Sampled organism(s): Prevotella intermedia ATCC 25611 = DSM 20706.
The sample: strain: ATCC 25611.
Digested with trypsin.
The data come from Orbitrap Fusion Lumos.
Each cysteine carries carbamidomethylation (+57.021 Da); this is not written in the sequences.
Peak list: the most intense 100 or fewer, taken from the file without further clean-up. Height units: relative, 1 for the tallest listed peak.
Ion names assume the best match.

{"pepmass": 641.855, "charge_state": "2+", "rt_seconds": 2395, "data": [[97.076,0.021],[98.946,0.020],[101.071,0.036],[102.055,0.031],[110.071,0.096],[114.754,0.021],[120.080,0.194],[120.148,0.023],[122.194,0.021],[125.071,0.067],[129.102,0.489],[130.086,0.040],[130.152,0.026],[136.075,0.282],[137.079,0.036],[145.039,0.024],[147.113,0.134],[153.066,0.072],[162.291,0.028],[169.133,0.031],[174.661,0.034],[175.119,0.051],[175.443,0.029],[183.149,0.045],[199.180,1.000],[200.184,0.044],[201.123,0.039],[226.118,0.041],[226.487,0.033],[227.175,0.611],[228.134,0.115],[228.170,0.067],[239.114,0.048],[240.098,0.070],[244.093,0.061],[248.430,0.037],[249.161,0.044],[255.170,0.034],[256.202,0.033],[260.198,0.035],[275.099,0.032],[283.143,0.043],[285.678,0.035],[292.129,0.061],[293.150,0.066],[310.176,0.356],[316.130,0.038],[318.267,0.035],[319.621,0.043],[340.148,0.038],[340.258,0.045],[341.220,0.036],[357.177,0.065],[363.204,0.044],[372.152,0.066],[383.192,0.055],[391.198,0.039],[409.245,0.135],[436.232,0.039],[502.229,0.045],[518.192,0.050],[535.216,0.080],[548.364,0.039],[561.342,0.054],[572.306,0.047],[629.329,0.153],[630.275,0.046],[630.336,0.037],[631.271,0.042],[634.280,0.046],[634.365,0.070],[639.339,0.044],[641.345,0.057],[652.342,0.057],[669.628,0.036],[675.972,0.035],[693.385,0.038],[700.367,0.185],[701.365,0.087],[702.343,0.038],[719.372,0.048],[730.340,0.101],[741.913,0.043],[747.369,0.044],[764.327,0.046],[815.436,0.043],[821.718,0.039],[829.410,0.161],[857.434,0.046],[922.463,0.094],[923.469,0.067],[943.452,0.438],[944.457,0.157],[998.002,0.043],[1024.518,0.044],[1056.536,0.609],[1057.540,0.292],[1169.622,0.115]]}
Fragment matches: 310.176 is y2 +KY; 409.245 is y3 +V; 572.306 is y4 +Y; 629.329 is y5 +G; 700.367 is y6 +A; 829.410 is y7 +E; 943.452 is y8 +N; 1056.536 is y9 +L; 1169.622 is y10 +L; 227.175 is b2 +LL; 340.258 is b3 +L; 293.150 is y2-NH3; 857.434 is b8-NH3; 199.180 is a2; 228.134 is internal-LN; 228.170 is internal-VK; 244.093 is internal-NE; 292.129 is internal-AGY; 341.220 is internal-LLN; 357.177 is internal-LNE; 372.152 is internal-NEAG; 391.198 is internal-AGYV; 102.055 is immonium E; 136.075 is immonium Y; 137.079 is immonium Y iso1; 200.184 is a2 iso1; 630.336 is y5 iso1; 701.365 is y6 iso1; 944.457 is y8 iso1; 1057.540 is y9 iso1
Best match: LLLNEAGYVKY, near certain, 99%
Modifications: none | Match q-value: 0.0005 | Precursor neutral mass: 1281.695 Da | Residues whose order the peaks leave open: K10-Y11